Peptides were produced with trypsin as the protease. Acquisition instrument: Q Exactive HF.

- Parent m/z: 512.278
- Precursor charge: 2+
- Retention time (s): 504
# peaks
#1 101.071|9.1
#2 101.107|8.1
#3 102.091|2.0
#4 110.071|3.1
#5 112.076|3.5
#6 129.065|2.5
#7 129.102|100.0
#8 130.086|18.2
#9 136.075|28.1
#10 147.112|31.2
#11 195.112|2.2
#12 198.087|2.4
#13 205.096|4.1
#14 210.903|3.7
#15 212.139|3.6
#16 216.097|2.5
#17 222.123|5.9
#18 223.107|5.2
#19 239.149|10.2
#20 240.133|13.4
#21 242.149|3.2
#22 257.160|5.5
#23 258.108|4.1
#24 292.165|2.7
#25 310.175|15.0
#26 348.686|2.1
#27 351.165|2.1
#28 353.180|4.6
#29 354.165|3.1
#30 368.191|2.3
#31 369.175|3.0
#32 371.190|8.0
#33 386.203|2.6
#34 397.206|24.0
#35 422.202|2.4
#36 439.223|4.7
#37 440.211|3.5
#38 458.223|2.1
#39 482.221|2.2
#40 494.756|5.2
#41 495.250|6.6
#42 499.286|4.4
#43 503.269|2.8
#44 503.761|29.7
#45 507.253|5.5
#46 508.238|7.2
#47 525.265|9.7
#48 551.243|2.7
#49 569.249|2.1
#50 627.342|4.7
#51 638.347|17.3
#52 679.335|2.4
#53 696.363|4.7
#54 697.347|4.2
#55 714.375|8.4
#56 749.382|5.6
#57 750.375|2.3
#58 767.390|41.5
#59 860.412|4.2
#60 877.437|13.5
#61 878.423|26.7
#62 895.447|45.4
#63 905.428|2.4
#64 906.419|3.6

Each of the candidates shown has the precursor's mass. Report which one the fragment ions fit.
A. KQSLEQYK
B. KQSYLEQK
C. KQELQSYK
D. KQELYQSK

C, KQELQSYK. Count of matched b and y ions: 8 for A, 8 for B, 14 for C and 10 for D.

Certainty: high
What each peak is: 147.11 y1; 310.18 y2; 397.21 y3; 525.27 y4; 638.35 y5; 767.39 y6; 895.45 y7; 257.16 b2; 386.20 b3; 499.29 b4; 627.34 b5; 714.38 b6; 877.44 b7; 439.22 b7²⁺; 129.10 y1-H2O; 130.09 y1-NH3; 292.17 y2-H2O; 507.25 y4-H2O; 508.24 y4-NH3; 749.38 y6-H2O; 878.42 y7-NH3; 239.15 b2-H2O; 240.13 b2-NH3; 368.19 b3-H2O; 369.18 b3-NH3; 696.36 b6-H2O; 697.35 b6-NH3; 348.69 b6-H2O²⁺; 860.41 b7-NH3; 101.11 a1; 503.27 p-H2O²⁺; 503.76 p-NH3²⁺; 198.09 internal-QS-H2O; 216.10 internal-QS; 242.15 internal-LQ; 258.11 internal-QE; 353.18 internal-QEL-H2O; 371.19 internal-QEL; 458.22 internal-ELQS; 101.07 imm. Q; 136.08 imm. Y